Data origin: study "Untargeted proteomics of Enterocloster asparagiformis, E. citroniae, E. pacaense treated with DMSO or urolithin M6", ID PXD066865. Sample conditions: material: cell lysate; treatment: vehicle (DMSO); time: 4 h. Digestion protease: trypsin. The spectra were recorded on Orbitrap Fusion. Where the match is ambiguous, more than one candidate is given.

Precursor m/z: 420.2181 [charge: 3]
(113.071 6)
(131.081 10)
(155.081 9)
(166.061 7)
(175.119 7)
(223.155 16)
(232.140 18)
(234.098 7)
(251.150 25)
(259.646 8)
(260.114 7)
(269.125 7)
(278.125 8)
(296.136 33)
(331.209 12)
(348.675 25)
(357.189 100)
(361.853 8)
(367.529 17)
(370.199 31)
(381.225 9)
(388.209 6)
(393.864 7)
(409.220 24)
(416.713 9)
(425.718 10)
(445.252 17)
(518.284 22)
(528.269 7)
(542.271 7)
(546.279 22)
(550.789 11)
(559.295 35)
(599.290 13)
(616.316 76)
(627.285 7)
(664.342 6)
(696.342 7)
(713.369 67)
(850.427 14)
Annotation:
175.119,y1 +R
232.140,y2 +G
331.209,y3 +V
445.252,y4 +N
559.295,y5 +N
616.316,y6 +G
713.369,y7 +P
357.189,y7++
850.427,y8 +H
425.718,y8++
550.789,y10++ +HI
367.529,y10+++
296.136,b3 +GTH
409.220,b4 +I
546.279,b5 +H
542.271,y5-NH3
599.290,y6-NH3
696.342,y7-NH3
348.675,y7-NH3++
278.125,b3-H2O
528.269,b5-H2O
131.081,a2
381.225,a4
518.284,a5
155.081,internal-PG
223.155,internal-HI-CO
251.150,internal-HI
269.125,internal-PGN
388.209,internal-HIH
Match: GTHIHPGNNVGR
Confidence: 0.99
Elemental formula: C52H83N21O16; Theoretical neutral mass: 1257.6327 Da; Mass error: -0.2 ppm; Share of listed intensity explained: 86%; From protein: Large ribosomal subunit protein bL27 (rpmA, A0ABV1DGA7); Position in protein: 50-61; Observed mass: 1257.632 Da; Order not shown by the fragments: G1-T2